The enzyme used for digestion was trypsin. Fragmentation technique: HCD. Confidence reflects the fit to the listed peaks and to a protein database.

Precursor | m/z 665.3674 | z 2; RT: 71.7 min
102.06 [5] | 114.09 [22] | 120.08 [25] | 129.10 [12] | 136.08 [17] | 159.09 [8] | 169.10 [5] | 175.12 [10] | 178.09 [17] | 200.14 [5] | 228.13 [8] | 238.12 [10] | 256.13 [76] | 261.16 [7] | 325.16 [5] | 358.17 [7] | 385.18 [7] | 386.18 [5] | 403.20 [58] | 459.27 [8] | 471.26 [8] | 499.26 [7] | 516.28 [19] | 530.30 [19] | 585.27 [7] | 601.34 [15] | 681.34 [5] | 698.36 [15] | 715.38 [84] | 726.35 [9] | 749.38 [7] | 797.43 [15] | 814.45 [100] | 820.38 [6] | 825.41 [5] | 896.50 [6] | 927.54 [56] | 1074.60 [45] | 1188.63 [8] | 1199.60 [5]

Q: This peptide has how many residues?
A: Number of residues: 12.

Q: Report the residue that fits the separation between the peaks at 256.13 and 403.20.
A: The difference is 147.07, which corresponds to phenylalanine (F), residue mass 147.07.

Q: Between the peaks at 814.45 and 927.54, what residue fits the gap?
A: The difference is 113.09, which corresponds to leucine or isoleucine (L/I), residue mass 113.08.

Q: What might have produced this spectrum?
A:
1. (ac)-VNFLVNAAGINR (99%)

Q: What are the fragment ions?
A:
175.12 → y1 +R
459.27 → y4 +GIN
530.30 → y5 +A
601.34 → y6 +A
715.38 → y7 +N
814.45 → y8 +V
927.54 → y9 +L
1074.60 → y10 +F
256.13 → b2 +(ac)-VN
403.20 → b3 +F
516.28 → b4 +L
698.36 → y7-NH3
797.43 → y8-NH3
238.12 → b2-H2O
385.18 → b3-H2O
499.26 → b4-NH3
114.09 → a1
228.13 → a2
261.16 → int FL
120.08 → Imm-F

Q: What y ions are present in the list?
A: y1, y4, y5, y6, y7, y8, y9 and y10.